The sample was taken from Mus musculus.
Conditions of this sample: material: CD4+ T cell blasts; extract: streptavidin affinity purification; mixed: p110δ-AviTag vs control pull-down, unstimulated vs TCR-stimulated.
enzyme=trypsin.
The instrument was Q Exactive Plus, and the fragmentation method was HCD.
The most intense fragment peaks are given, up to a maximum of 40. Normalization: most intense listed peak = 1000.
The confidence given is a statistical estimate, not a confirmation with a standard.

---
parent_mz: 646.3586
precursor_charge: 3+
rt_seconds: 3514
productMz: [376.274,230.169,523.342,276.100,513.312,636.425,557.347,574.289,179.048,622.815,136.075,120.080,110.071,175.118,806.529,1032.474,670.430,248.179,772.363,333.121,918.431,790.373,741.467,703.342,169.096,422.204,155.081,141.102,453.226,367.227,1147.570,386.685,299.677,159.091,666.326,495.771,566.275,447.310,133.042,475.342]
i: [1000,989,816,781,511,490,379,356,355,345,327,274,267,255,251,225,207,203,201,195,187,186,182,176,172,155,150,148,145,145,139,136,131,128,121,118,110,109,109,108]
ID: (tmt)-SEEAGSAGNVGIIFK(tmt)
Match probability: 99%
Modifications: a TMT 6/10/11-plex tag on the N-terminus and a TMT 6/10/11-plex tag on K15
Formula: C80[13C]8H143N19[15N]2O27
Calculated mass: 1936.0671 Da
Mass error: -6.8 ppm
Share of listed intensity explained: 42%
Backbone bonds with an ion: 8 of 14
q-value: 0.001
Peptide ends: one end was not made by the enzyme
Marked peaks: F immonium (120.080) | tag ion (230.169) | y1 (376.274) | y2 (523.342) | y3 (636.425) | b5 (703.342) | b6-H2O (772.363) | b6 (790.373) | y5 (806.529) | b8 (918.431) | b9 (1032.474)